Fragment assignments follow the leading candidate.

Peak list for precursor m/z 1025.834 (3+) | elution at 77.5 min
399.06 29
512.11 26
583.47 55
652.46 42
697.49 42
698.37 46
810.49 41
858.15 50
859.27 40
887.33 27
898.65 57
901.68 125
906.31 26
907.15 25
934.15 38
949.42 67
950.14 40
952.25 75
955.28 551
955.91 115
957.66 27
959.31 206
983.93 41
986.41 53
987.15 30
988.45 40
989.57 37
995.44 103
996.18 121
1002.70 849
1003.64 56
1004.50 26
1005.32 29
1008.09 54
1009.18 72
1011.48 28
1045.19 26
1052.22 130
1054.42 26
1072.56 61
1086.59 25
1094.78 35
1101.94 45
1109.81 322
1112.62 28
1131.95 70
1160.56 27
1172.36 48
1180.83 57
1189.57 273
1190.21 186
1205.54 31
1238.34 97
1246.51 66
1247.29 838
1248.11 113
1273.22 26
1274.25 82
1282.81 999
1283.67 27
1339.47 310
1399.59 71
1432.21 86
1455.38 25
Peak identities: y6 at 697.49, y7 at 810.49, y17(2+) at 901.68, y18(2+) at 959.31, y19(2+) at 1002.70, y20(2+) at 1052.22, y21(2+) at 1109.81, y22(2+) at 1189.57, y23(2+) at 1247.29, y25(2+) at 1339.47, y26(2+) at 1432.21, b5 at 583.47, b6 at 698.37, b9 at 1072.56, b17(2+) at 955.91, b22(2+) at 1190.21, y23-H2O(2+) at 1238.34, b9-H2O at 1054.42, y24(2+) or b24(2+) at 1282.81
Ranking:
  VLWLADC(+57.02)DVSDSSC(+71.04)SSLAATLLANHSLR [0.35]

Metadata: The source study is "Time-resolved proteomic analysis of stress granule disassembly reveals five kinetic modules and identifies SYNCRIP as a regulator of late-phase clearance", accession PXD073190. Sample species: Homo sapiens. Sample conditions: strain: HEK293T; material: stress granule cores (cells); genotype: Halo-FLAG-G3BP1 expression; treatment: sodium arsenite stress then recovery, VL1 UV crosslinking; dose: 300 µM arsenite, 30 min; extract: anti-FLAG immunoprecipitation of G3BP1-proximal proteins. Proteins were subjected to digestion with trypsin. MS/MS on LTQ Orbitrap, fragmentation by CID. Low-resolution MS/MS; allow 0.5 m/z on fragment masses.